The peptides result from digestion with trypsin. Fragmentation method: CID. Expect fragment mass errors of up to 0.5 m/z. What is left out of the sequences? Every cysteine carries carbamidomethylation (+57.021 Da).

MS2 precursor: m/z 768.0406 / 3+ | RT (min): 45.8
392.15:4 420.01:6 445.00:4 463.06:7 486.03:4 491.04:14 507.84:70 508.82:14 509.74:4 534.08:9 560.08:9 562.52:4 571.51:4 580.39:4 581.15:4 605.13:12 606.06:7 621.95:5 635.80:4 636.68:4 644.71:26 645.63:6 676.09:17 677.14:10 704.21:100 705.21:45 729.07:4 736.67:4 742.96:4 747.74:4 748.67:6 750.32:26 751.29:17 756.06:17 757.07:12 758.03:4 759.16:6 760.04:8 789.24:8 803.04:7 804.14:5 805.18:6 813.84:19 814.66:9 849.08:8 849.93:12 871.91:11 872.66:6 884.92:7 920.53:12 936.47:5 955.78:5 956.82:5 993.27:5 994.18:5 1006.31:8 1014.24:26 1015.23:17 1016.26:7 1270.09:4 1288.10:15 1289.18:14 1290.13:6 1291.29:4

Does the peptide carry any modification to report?
None.

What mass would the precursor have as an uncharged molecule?
Neutral mass = 3 × (m/z − 1.00728) = 2301.100 Da.

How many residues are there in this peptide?
The peptide is 24 residues long.

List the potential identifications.
MVSIEGGEGGDQQPQIAAAATSGK [99%]

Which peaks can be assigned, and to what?
507.84 y11^2, 750.32 y16^2, 1014.24 b11-H2O or y11, 644.71 b13^2, 813.84 b16^2, 676.09 y8, 605.13 y7, 920.53 b19^2, 871.91 y19^2, 534.08 y6, 560.08 b5, 849.08 b17^2, 1006.31 b21^2, 789.24 y9, 463.06 y5, 803.04 b8, 936.47 y20^2, 955.78 b20^2, 392.15 y4, 445.00 y5-H2O

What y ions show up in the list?
y4, y5, y6, y7, y8, y9, y11, y16, y19 and y20.

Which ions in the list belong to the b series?
b5, b8, b13, b16, b17, b19, b20 and b21.